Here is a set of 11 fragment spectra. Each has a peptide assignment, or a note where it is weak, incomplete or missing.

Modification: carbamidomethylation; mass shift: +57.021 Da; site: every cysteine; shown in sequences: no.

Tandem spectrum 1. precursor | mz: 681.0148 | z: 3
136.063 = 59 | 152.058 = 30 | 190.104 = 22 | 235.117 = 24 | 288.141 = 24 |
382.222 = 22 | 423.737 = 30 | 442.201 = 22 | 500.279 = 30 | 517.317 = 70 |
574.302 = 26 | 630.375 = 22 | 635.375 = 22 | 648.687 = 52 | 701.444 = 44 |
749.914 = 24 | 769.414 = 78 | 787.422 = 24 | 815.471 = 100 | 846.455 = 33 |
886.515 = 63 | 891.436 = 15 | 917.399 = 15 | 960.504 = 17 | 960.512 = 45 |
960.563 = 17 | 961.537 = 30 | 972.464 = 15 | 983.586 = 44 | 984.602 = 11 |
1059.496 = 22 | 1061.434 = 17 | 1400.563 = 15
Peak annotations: 517.32 = y5, 701.44 = y7, 886.52 = y9, 983.59 = y10, 635.38 = b5, 382.22 = b7++, 423.74 = b8-H3PO4++, 960.50 = b9-H3PO4
Top hit: HRDLLGAT[Phospho]NPANALAGTLR
Confidence in the match: probable
Not ruled out: -
Mass error: -2.0 ppm

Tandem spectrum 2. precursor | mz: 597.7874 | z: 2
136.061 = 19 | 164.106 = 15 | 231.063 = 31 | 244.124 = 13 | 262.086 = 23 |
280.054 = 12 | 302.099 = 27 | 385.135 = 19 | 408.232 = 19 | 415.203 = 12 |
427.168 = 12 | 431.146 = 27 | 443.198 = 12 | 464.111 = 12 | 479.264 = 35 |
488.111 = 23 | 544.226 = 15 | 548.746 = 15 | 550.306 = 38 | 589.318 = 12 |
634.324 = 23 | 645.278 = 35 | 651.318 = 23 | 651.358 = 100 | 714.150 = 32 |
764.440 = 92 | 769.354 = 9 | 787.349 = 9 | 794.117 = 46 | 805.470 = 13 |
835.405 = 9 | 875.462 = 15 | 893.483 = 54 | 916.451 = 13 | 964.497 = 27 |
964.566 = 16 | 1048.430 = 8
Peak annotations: 408.23 = y3, 479.26 = y4, 550.31 = y5, 651.36 = y6, 764.44 = y7, 893.48 = y8, 964.50 = y9, 231.06 = b2, 302.10 = b3, 431.15 = b4, 544.23 = b5, 645.28 = b6, 787.35 = b8, 634.32 = y6-NH3, 875.46 = y8-H2O, 769.35 = b8-H2O
Top hit: DDAELTAAFNK
Confidence in the match: secure
Not ruled out: -
Mass error: +3.2 ppm

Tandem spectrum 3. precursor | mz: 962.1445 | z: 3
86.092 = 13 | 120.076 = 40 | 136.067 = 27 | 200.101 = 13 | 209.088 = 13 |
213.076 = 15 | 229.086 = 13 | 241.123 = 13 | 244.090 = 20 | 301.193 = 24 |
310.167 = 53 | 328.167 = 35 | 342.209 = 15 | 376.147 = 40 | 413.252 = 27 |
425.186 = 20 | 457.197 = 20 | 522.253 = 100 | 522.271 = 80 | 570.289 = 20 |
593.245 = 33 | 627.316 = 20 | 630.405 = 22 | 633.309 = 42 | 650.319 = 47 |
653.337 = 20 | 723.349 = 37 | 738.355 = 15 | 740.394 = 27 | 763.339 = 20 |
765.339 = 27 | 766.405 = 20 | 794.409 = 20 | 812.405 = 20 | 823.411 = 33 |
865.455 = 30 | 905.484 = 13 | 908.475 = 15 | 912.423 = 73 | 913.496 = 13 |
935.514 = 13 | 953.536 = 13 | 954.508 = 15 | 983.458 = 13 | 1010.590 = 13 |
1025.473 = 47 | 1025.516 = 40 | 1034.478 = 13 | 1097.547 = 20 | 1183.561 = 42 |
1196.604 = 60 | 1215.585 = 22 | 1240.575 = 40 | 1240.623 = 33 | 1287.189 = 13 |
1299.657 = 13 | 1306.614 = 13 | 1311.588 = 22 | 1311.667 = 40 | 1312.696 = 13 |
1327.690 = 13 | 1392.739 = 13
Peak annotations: 522.25 = y4, 650.32 = y5, 765.34 = y6, 912.42 = y7, 1183.56 = y10, 1240.58 = y11, 328.17 = b3, 627.32 = b6, 740.39 = b7, 1196.60 = b13, 794.41 = b8-NH3, 865.46 = b9-NH3
Top hit: VNNIGEIAAAGADMFVAGSAIFDQPDYK
Confidence in the match: probable
Not ruled out: -
Mass error: +12.7 ppm

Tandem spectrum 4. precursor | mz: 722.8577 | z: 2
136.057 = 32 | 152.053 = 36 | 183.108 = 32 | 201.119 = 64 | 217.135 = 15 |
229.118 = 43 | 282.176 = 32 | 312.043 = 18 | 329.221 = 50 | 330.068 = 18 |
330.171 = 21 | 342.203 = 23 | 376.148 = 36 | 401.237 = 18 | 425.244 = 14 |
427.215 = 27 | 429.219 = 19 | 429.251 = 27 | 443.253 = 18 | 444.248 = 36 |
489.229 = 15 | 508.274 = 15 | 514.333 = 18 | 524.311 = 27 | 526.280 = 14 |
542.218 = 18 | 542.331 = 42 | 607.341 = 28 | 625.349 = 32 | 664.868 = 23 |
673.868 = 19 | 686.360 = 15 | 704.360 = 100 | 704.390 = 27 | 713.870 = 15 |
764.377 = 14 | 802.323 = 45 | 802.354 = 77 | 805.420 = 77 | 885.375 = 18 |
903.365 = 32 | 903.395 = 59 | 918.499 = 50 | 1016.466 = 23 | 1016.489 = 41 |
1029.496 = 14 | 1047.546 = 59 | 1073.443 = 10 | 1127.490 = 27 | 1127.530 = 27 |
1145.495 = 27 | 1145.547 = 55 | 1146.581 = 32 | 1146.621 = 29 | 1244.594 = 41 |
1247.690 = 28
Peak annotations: 542.22 = y4, 802.35 = y6, 903.40 = y7, 1016.47 = y8, 1145.50 = y9, 1244.59 = y10, 329.22 = y3-H3PO4, 444.25 = y4-H3PO4, 704.36 = y6-H3PO4, 805.42 = y7-H3PO4, 885.38 = y7-H2O, 918.50 = y8-H3PO4, 1047.55 = y9-H3PO4, 1127.49 = y9-H2O, 1146.62 = y10-H3PO4, 282.18 = b3-H2O, 524.31 = b5-H2O, 625.35 = b6-H2O, 673.87 = parent-H3PO4++, 229.12 = VE internal, 342.20 = VEL internal, 376.15 = PYD internal, 443.25 = TVEL internal
Top hit: VTVELTPYDLS[Phospho]K
Confidence in the match: secure
Not ruled out: -
Mass error: +7.6 ppm

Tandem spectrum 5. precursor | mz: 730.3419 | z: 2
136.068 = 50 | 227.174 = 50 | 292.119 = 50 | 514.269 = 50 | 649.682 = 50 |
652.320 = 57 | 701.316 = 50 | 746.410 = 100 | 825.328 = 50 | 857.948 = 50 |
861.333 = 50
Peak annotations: 227.17 = b2
Top hit: LIDGT[Phospho]VFDSSVAR
Confidence in the match: outside chance
Not ruled out: LIDGTVFDS[Phospho]SVAR, outside chance; LIDGTVFDSS[Phospho]VAR, outside chance

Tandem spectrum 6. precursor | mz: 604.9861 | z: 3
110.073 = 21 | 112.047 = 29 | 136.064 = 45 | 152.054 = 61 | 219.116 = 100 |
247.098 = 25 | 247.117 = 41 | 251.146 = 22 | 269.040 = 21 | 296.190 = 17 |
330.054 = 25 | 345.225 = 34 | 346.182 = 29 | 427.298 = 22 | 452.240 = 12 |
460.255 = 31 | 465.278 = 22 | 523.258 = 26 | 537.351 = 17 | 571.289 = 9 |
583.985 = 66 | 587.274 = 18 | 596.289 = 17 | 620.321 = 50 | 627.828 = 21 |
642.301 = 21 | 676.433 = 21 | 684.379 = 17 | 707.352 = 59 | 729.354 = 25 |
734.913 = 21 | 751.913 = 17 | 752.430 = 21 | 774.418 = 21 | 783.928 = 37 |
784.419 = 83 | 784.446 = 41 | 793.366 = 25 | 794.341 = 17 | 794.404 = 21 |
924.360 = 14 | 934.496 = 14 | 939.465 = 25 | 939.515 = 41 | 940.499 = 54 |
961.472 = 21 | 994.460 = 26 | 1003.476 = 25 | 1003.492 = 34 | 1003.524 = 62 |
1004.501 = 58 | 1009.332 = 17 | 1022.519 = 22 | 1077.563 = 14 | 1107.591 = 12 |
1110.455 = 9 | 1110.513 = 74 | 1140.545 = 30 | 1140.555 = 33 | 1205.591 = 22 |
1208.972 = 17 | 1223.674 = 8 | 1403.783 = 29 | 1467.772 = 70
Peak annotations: 345.23 = y3, 460.26 = y4, 793.37 = y7, 1003.49 = y9, 1140.55 = y10, 1467.77 = y13, 783.93 = y14++, 247.12 = b2, 346.18 = b3, 729.35 = y7-CH4SO, 1403.78 = y13-CH4SO, 219.12 = a2, 427.30 = VTLI internal, 110.07 = immonium H
Top hit: M[Oxidation]VVTLIHPIAM[Oxidation]DDGLR
Confidence in the match: probable
Not ruled out: -
Mass error: +5.0 ppm

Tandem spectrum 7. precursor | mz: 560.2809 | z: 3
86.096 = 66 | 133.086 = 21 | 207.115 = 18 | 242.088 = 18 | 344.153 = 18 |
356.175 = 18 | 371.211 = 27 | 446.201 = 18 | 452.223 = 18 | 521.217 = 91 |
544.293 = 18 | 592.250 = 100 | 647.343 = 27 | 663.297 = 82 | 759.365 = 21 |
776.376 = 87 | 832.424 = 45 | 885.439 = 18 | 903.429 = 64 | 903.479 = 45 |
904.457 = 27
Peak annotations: 521.22 = y5, 592.25 = y6, 663.30 = y7, 776.38 = y8, 647.34 = b6, 832.42 = b8, 759.37 = y8-NH3, 885.44 = b9-H2O, 207.12 = a2, 86.10 = immonium L/I
Top hit: FSAVLEQGAIAAGSDDK
Confidence in the match: probable
Not ruled out: -
Mass error: -0.1 ppm

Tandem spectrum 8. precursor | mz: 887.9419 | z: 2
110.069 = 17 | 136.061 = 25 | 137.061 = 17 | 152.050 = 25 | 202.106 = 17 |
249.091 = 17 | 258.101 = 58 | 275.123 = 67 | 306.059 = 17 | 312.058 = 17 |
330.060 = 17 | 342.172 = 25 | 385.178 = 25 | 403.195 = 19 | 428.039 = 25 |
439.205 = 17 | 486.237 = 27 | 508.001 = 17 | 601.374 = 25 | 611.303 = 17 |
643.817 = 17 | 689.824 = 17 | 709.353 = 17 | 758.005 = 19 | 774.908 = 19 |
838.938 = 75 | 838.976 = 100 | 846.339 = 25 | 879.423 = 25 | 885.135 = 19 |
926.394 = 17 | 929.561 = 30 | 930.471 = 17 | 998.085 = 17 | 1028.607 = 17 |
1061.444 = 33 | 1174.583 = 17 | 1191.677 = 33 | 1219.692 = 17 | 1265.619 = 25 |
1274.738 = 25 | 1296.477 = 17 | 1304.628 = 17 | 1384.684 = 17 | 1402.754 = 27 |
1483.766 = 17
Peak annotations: 601.37 = y5, 1028.61 = y9, 1191.68 = y10, 275.12 = b2, 846.34 = b6, 1402.75 = y12-H3PO4, 385.18 = b3-H2O, 1304.63 = b11-H3PO4, 709.35 = b12-H3PO4++, 838.94 = parent-H3PO4++, 879.42 = parent-NH3++, 110.07 = immonium H
Top hit: HHQT[Phospho]YVTNLNNLIK
Confidence in the match: secure
Not ruled out: -
Mass error: +7.3 ppm

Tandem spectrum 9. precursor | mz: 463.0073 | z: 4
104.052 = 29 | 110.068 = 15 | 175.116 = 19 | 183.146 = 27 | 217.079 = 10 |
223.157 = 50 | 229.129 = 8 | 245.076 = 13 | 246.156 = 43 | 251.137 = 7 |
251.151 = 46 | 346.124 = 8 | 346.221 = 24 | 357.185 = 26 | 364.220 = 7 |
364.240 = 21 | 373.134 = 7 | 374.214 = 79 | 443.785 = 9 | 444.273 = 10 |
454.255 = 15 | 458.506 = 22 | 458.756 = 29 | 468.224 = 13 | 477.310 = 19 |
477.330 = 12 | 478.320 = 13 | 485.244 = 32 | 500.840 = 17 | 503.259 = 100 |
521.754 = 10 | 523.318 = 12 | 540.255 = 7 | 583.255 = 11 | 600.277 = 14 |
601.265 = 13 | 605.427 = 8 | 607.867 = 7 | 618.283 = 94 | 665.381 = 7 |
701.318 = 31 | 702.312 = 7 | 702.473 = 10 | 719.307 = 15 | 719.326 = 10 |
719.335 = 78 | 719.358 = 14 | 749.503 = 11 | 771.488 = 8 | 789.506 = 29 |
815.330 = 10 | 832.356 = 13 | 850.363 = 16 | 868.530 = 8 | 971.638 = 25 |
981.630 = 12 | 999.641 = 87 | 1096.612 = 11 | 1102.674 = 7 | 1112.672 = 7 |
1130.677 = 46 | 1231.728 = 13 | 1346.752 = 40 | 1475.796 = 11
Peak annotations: 175.12 = y1, 246.16 = y2, 374.21 = y3, 503.26 = y4, 618.28 = y5, 719.34 = y6, 850.36 = y7, 251.15 = b2, 364.24 = b3, 477.31 = b4, 702.47 = b6, 789.51 = b7, 443.79 = b8++, 999.64 = b9, 1130.68 = b10, 1231.73 = b11, 1346.75 = b12, 1475.80 = b13, 229.13 = y2-NH3, 357.19 = y3-NH3, 485.24 = y4-H2O, 600.28 = y5-H2O, 601.27 = y5-NH3, 701.32 = y6-H2O, 702.31 = y6-NH3, 832.36 = y7-H2O, 521.75 = y9-H2O++, 346.22 = b3-H2O, 771.49 = b7-H2O, 868.53 = b8-H2O, 981.63 = b9-H2O, 1112.67 = b10-H2O, 223.16 = a2, 971.64 = a9, 458.51 = parent-H2O++++, 458.76 = parent-NH3++++, 245.08 = DE internal, 346.12 = TDE internal, 373.13 = DEQ internal, 104.05 = immonium M
Top hit: HILLKPSPIMTDEQAR
Confidence in the match: secure
Not ruled out: -
Mass error: +4.0 ppm

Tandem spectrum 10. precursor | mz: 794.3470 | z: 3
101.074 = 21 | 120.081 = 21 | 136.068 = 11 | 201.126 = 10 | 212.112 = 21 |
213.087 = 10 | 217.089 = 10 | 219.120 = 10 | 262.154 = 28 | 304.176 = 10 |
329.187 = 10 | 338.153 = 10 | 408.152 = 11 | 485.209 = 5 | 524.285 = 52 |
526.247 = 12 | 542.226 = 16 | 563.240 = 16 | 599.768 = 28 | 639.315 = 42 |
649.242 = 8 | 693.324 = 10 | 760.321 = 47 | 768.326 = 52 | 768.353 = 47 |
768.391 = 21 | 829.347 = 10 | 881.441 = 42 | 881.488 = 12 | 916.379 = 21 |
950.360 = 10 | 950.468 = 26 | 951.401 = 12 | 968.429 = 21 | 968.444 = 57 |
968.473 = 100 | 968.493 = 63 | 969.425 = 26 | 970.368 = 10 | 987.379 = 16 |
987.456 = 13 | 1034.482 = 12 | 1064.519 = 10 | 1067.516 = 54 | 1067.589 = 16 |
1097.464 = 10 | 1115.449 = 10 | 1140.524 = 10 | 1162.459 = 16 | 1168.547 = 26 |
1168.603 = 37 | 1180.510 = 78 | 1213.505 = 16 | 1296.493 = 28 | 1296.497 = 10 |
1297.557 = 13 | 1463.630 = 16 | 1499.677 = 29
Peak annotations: 262.15 = y2, 524.29 = y4, 639.32 = y5, 768.35 = y6, 881.44 = y7, 968.47 = y8, 1168.60 = y10, 760.32 = b7, 950.47 = y8-H2O, 526.25 = b5-H2O, 829.35 = b8-H2O, 916.38 = b9-H3PO4, 1296.49 = b12-H2O, 649.24 = b12-NH3++, 201.13 = TV internal, 120.08 = immonium F
Top hit: FASTHTDSS[Phospho]AQTVSLEDYVSR
Confidence in the match: uncertain
Not ruled out: FASTHTDS[Phospho]SAQTVSLEDYVSR, outside chance; FAS[Phospho]THTDSSAQTVSLEDYVSR, outside chance; FAST[Phospho]HTDSSAQTVSLEDYVSR, outside chance

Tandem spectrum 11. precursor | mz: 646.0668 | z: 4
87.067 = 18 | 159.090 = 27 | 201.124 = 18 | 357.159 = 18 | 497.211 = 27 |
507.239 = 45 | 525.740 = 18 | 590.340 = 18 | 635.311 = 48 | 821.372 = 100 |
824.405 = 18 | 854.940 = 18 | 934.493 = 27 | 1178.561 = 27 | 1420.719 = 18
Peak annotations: 507.24 = y5, 635.31 = y6, 821.37 = y7, 824.41 = b15++, 159.09 = immonium W
Top hit: ELAQIDQHIADGELNLWQASSDK
Confidence in the match: uncertain
Not ruled out: -

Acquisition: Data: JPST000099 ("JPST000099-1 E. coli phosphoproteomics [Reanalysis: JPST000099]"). The sample analysed here came from Escherichia coli. The digestion used trypsin. Instrument of acquisition: TripleTOF 5600.